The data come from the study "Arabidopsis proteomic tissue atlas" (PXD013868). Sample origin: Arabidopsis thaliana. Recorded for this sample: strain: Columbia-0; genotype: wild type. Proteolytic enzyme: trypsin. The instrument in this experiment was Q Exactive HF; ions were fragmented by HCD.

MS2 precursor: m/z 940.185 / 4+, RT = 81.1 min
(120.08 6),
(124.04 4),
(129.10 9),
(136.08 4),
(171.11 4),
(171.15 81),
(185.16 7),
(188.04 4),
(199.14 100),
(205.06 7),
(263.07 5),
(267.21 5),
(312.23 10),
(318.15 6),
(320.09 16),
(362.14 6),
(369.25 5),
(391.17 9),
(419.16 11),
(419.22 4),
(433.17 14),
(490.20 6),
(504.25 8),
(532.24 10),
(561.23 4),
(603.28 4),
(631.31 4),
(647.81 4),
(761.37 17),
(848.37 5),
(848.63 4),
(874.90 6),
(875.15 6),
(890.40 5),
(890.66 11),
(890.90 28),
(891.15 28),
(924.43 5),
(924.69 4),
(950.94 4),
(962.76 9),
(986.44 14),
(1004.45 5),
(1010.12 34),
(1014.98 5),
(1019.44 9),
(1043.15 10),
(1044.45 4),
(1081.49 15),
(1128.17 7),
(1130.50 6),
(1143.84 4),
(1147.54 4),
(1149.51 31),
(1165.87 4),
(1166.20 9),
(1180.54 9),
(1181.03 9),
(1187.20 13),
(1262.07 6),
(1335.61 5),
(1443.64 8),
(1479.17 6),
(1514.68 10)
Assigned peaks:
199.14  b2
171.15  a2
1010.12  y26+++
1149.51  y30+++
891.15  y31++++ M+2
890.90  y31++++ M+1
320.09  internal GM(+15.99)D
1081.49  y28+++
986.44  y25+++
433.17  internal IGM(+15.99)D
1187.20  y31+++
890.66  y31++++
419.16  internal GM(+15.99)DV
1043.15  y27+++
1514.68  y26++
312.23  b3
1019.44  y9
129.10  y1-H2O
962.76  y24+++
1180.54  y20++
1443.64  y24++
205.06  internal GM(+15.99)
120.08  immonium F
1479.17  y25++
1262.07  y21++
362.14  internal M(+15.99)DV
318.15  internal IGM(+15.99)
1130.50  y29+++
1014.98  y17++
890.40  y8
369.25  b4
1335.61  y22++
263.07  internal M(+15.99)D
171.11  internal IG
631.31  b6
1147.54  y10
136.08  immonium Y
950.94  y16++
419.22  y4
647.81  y11++
Top candidate: VVIGM(+15.99)DVAASEFYSEDKTYDLNFKEENNNGSQK, secure
Modifications: oxidation on M5 | Formula: C162H245N41O60S | Intensity explained: 79% | Bond coverage: 18 of 32 | Precursor neutral mass: 3756.711 Da